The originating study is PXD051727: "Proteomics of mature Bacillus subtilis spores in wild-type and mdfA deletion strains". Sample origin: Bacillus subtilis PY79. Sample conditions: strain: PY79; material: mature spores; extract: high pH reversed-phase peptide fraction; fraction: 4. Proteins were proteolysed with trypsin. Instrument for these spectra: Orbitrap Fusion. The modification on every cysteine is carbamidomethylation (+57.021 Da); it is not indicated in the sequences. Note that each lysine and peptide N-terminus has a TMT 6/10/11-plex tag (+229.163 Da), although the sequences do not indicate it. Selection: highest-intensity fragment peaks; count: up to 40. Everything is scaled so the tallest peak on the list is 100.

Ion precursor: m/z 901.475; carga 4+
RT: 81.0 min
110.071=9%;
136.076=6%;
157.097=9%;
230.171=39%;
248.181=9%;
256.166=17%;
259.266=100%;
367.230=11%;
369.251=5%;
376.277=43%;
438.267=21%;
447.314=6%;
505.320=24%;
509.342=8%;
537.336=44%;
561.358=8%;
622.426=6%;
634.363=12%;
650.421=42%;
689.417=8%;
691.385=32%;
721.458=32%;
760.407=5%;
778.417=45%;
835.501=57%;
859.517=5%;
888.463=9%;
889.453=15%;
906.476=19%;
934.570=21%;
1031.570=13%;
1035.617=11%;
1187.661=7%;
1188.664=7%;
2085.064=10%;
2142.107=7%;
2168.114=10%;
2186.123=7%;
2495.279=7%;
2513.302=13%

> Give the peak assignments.
376.277 [y1+ +K] | 505.320 [y2+ +E] | 634.363 [y3+ +E] | 691.385 [y4+ +G] | 778.417 [y5+ +S] | 906.476 [y6+ +Q] | 367.230 [b1+ +H] | 438.267 [b2+ +A] | 537.336 [b3+ +V] | 650.421 [b4+ +I] | 721.458 [b5+ +A] | 835.501 [b6+ +N] | 934.570 [b7+ +V] | 1035.617 [b8+ +T] | 2085.064 [b17+] | 2186.123 [b18+ +T] | 2513.302 [b21+ +IVD] | 760.407 [y5-H2O+] | 888.463 [y6-H2O+] | 889.453 [y6-NH3+] | 1188.664 [b10-H2O+] | 2168.114 [b18-H2O+] | 2495.279 [b21-H2O+] | 509.342 [a3+] | 622.426 [a4+] | 110.071 [imm. H] | 230.171 [whole tag]

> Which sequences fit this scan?
HAVIANVTGNNQEQLEHTIVDAIQSGEEK (prob. 0.99)

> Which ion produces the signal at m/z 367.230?
What appears at m/z 367.230 is b1+, namely the first residue (H), charge 1+.

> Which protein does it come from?
Small, acid-soluble spore protein I (sspI, P94537), residues 7 to 35.

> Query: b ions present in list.
b1, b2, b3, b4, b5, b6, b7, b8, b17, b18 and b21.